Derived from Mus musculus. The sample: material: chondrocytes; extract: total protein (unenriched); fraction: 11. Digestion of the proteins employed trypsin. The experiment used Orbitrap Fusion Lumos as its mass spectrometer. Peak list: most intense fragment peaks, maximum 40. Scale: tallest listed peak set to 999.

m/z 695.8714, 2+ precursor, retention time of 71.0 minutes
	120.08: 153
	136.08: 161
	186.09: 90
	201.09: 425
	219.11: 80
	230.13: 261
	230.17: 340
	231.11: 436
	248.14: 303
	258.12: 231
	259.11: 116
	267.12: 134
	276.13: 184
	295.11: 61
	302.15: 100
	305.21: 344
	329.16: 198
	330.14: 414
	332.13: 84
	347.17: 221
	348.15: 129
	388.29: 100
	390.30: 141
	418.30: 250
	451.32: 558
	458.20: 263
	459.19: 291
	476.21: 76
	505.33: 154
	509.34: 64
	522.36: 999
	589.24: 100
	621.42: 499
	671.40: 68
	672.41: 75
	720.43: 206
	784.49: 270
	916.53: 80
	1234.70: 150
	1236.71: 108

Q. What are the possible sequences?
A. QFAEMYVAK(tmtpro)
Reliability: confident

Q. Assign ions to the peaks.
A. 120.08 = imm. F, 136.08 = imm. Y, 201.09 = internal-AE, 219.11 = internal-FA, 248.14 = a2, 258.12 = b2-H2O, 259.11 = b2-NH3, 267.12 = internal-MY-CO, 276.13 = b2, 295.11 = internal-MY, 305.21 = tag ion, 329.16 = b3-H2O, 330.14 = b3-NH3, 332.13 = internal-AEM, 347.17 = b3, 348.15 = internal-FAE, 451.32 = y1, 458.20 = b4-H2O, 459.19 = b4-NH3, 476.21 = b4, 505.33 = y2-NH3, 522.36 = y2, 589.24 = b5-H2O, 621.42 = y3, 784.49 = y4

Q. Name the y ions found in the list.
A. y1, y2, y3 and y4.